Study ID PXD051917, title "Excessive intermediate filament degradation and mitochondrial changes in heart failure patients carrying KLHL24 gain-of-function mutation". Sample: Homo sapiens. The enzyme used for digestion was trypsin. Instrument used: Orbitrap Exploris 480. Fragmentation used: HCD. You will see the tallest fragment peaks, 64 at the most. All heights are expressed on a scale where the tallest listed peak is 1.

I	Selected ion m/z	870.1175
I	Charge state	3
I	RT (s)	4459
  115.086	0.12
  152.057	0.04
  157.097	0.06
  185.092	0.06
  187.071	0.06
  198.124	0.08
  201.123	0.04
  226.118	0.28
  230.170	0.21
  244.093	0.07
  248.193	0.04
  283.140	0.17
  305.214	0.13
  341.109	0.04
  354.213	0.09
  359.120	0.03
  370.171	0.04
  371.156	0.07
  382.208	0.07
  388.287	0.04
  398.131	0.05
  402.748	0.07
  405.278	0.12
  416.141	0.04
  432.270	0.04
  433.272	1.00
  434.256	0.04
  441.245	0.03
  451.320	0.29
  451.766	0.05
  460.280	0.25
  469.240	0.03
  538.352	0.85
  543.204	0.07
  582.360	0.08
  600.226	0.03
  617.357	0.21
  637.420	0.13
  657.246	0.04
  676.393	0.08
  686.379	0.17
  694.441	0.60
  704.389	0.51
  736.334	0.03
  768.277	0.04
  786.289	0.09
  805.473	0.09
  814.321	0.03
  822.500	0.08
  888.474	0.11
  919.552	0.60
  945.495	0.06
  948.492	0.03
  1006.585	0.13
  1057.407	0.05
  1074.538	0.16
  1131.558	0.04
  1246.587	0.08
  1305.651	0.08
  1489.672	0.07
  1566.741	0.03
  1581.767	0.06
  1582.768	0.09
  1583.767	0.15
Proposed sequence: [TMTpro]-QPSSPSGEGDGGELSPQGVSK[TMTpro] (0.99)
Precursor mass error: +1.3 ppm | Explained intensity: 81% | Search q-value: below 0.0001
Fragment ions: b1 433.272, y2 538.352, y4 694.441, y6 919.552, b4 704.389, y1 451.320, int(PQ) 226.118, y6++ 460.280, b3 617.357, b4-H2O 686.379, int(PQG) 283.140, b8 1074.538, tag ion 305.214, y3 637.420, y7 1006.585, a1 405.278, b6 888.474, y5-NH3 805.473, y5 822.500, b10 1246.587, int(PQ-CO) 198.124, a4 676.393, int(PSGEGD) 543.204, b13 1489.672, int(PQGV) 382.208, y5-H2O++ 402.748, int(PSGE) 371.156, int(GEG) 244.093, int(GE) 187.071, int(GV) 157.097, b7 945.495, int(PS) 185.092, y6-NH3++ 451.766, int(LS) 201.123, b9 1131.558, int(SPQG) 370.171, int(GEGD) 359.120, int(PQGVS) 469.240